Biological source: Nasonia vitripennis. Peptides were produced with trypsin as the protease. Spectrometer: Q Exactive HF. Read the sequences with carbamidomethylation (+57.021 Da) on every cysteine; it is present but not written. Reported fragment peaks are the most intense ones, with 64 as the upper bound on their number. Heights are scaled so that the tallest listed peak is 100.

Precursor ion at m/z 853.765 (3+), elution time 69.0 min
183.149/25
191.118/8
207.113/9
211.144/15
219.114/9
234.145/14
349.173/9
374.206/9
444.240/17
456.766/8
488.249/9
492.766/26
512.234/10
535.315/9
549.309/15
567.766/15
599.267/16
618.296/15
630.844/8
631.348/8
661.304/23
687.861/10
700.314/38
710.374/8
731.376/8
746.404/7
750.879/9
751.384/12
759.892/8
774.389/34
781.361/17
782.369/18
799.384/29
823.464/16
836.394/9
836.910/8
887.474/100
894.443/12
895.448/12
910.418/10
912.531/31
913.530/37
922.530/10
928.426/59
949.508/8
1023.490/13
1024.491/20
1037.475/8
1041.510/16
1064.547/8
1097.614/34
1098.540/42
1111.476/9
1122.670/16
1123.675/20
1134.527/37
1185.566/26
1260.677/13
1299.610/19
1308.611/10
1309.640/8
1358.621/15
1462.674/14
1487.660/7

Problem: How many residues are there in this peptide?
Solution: 23 residues in total.

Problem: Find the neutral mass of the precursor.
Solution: With 1.00728 as the proton mass, (m/z − 1.00728) × 3 = 2558.273 Da.

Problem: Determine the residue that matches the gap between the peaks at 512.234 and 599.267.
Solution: The residue matching the gap of 87.033 is serine (S), residue mass 87.032.

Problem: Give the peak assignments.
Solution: 234.145 y2 +SK, 349.173 y3 +D, 512.234 y4 +Y, 599.267 y5 +S, 700.314 y6 +T, 799.384 y7 +V, 928.426 y8 +E, 1041.510 y9 +I, 1098.540 y10 +G, 1185.566 y11 +S, 1299.610 y12 +N, 1462.674 y13 +Y, 836.910 y15^2 +PI, 661.304 b6, 774.389 b7 +I, 887.474 b8 +L, 444.240 b8^2, 492.766 b9^2 +P, 1097.614 b10 +I, 549.309 b10^2, 1260.677 b11 +Y, 630.844 b11^2, 687.861 b12^2 +N, 731.376 b13^2 +S, 759.892 b14^2 +G, 910.418 y8-H2O, 1023.490 y9-H2O, 1024.491 y9-NH3, 750.879 b14-H2O^2, 751.384 b14-NH3^2, 183.149 internal LP-CO, 211.144 internal LP, 374.206 internal PIY, 488.249 internal PIYN, 631.348 b11^2+i

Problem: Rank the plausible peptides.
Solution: DGTLHHILPIYNSGIEVTSYDSK
ID confidence: very strong
Also possible: none close

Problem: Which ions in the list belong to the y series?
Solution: y2, y3, y4, y5, y6, y7, y8, y9, y10, y11, y12, y13 and y15.

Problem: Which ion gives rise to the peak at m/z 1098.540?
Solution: Ion: y10. m/z: 1098.540. Corresponds to the last 10 residues (GIEVTSYDSK), charge 1+.

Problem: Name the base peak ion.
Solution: The signal at m/z 887.474 corresponds to b8, namely the first 8 residues (DGTLHHIL), charge 1+.